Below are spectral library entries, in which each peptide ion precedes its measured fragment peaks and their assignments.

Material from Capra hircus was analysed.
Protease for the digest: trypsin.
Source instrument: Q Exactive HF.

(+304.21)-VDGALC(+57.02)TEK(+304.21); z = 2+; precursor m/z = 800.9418
```text
133.043;10 <imm(C(cam))>
139.087;17
141.093;17
141.103;13
143.108;11
145.101;26
147.109;37
149.117;18
157.098;8
159.104;10
163.111;11
165.118;9
201.182;66
203.184;33
205.190;33
219.193;28
221.194;18
223.201;16
304.225;16
305.209;35 <intact tag>
344.163;6
376.283;17 <a1>
404.277;82 <b1>
422.289;12
451.314;35 <y1>
519.304;100 <b2>
576.326;17 <b3>
580.360;12 <y2>
619.372;10 <a4>
647.363;26 <b4>
681.405;13 <y3>
760.449;17 <b5>
778.379;12
841.430;10 <y4>
893.403;11
920.472;6 <b6>
954.521;6 <y5>
1082.577;31 <y7>
1197.608;23 <y8>
1296.668;22
```
Probability correct: 0.99

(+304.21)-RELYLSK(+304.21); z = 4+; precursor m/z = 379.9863
```text
102.080;6
129.103;7
130.087;13
136.076;84 <imm(Y)>
138.609;6
147.111;8
152.608;6
153.107;87
171.239;8
190.153;7
201.182;34
203.183;24
205.190;11
219.193;13
221.195;13
223.200;9
227.427;7
231.158;12 <b1^2>
281.682;26
295.186;8
295.680;81 <b2^2>
295.718;7
305.210;6 <intact tag>
338.224;43
351.728;14
352.221;71 <b3^2>
419.255;9
419.756;100
433.755;58 <b4^2>
444.282;10
451.312;23 <y1>
476.299;7
490.297;13 <b5^2>
538.345;16 <y2>
573.323;9 <b2-NH3>
590.352;6 <b2>
675.443;11 <a3>
703.437;19 <b3>
838.502;18 <a4>
866.503;14 <b4>
```
Probability correct: 0.99

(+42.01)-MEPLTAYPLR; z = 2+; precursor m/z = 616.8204
```text
102.055;80 <imm(E)>
104.053;20 <imm(M)>
108.337;11
136.076;16 <imm(Y)>
140.908;10
146.064;41 <a1>
155.327;11
157.547;11
159.104;11
174.058;28 <b1>
174.407;11
175.118;59 <y1>
183.150;77 <int(PL-CO)>
201.183;17
211.144;45 <int(PL)>
227.414;34
255.801;10
268.166;10
294.180;18
368.230;55 <y3-NH3>
385.255;38 <y3>
531.291;16 <y4-NH3>
548.323;26 <y4>
619.356;43 <y5>
648.348;29
720.404;100 <y6>
833.488;48 <y7>
930.533;57 <y8>
```
Probability correct: 0.99

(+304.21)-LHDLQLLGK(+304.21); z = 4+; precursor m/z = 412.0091
```text
110.072;20 <imm(H)>
124.549;17
136.076;27
147.109;24
153.108;25
169.133;34
171.257;21
178.118;17
203.185;18
219.193;17
227.420;61
304.715;27
305.209;18 <intact tag>
334.004;16
335.197;20
335.691;100 <b3^2>
356.277;17
418.294;40 <b1>
427.705;20
451.307;24 <y1>
456.264;29 <b5^2>
502.273;16
508.330;32 <y2>
670.375;21 <b3>
1497.595;23
```
Probability correct: 0.95

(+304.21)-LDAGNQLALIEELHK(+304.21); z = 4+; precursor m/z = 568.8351
```text
101.071;20 <imm(Q)>
102.055;14 <imm(E)>
110.071;53 <imm(H)>
141.093;21
145.101;22
147.109;38
153.107;25
157.134;23 <int(LA-CO)>
175.119;25
185.129;28 <int(LA)>
199.181;18 <int(LI-CO)>
201.182;30
203.184;32
205.191;15
215.141;12
219.194;29
221.194;33
223.202;12
226.082;19
227.176;14 <int(LI)>
243.135;16 <int(IE)>
259.095;14
294.691;29 <y2^2>
298.214;14
305.210;28 <intact tag>
372.176;17 <int(IEE)>
418.293;55 <b1>
451.315;89 <y1>
480.275;13 <y5^2>
533.320;100 <b2>
536.816;14 <y6^2>
588.372;49 <y2>
604.358;29 <b3>
652.324;17
661.383;26 <b4>
701.456;13 <y3>
775.420;23 <b5>
832.469;24
903.481;25 <b6>
959.541;16 <y5>
```
Probability correct: 0.99